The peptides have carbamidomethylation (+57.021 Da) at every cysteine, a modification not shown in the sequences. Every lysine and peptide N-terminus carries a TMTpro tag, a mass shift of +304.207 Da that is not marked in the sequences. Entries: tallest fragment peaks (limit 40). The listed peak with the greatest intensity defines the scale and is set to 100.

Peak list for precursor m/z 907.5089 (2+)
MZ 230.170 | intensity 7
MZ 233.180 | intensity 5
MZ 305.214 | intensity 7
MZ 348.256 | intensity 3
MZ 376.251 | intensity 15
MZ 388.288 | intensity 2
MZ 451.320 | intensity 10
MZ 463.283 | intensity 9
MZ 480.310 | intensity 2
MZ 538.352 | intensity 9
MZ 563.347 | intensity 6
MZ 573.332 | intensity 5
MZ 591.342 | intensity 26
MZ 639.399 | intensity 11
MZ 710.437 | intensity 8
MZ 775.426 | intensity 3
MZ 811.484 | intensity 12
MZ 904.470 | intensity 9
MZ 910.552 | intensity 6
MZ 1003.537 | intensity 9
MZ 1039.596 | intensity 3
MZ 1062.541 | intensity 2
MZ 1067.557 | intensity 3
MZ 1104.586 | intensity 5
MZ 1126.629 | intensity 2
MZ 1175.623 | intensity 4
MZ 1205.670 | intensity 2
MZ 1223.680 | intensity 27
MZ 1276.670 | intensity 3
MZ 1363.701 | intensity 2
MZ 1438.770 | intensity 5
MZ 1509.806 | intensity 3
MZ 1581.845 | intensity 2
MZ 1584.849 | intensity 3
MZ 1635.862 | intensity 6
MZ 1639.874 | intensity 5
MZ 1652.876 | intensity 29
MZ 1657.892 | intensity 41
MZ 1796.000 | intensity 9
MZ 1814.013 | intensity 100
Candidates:
1. ASQPSEVTATSK	confident
Formula: C65[13C]14H134N16[15N]4O27
Intensity explained: 71%
From protein: Brain acid soluble protein 1 (BASP1, A0A9F2WLT0)
Organism: Python bivittatus
Residues whose order the peaks leave open: none
Ions assigned:
  305.214 tag ion
  348.256 a1+
  376.251 b1+
  451.320 y1+
  463.283 b2+
  538.352 y2+
  563.347 a3+
  573.332 b3-H2O+
  591.342 b3+
  639.399 y3+
  710.437 y4+
  775.426 b5+
  811.484 y5+
  904.470 b6+
  910.552 y6+
  1003.537 b7+
  1039.596 y7+
  1104.586 b8+
  1126.629 y8+
  1175.623 b9+
  1205.670 y9-H2O+
  1223.680 y9+
  1276.670 b10+
  1363.701 b11+
  1438.770 y11+
  1814.013 parent+

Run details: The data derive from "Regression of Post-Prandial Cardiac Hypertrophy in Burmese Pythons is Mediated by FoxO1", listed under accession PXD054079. The sample originates from Python bivittatus. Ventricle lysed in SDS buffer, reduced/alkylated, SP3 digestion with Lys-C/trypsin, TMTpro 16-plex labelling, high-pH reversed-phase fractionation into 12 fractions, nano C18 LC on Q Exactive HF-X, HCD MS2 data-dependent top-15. Sample details: material: heart ventricle tissue; mixed: pooled feeding timepoints (TMT multiplex). Proteins were cut into peptides with trypsin. The experiment used Q Exactive HF-X as its mass spectrometer. Fragment peaks have been charge-reduced to 1+ wherever their charge could be determined.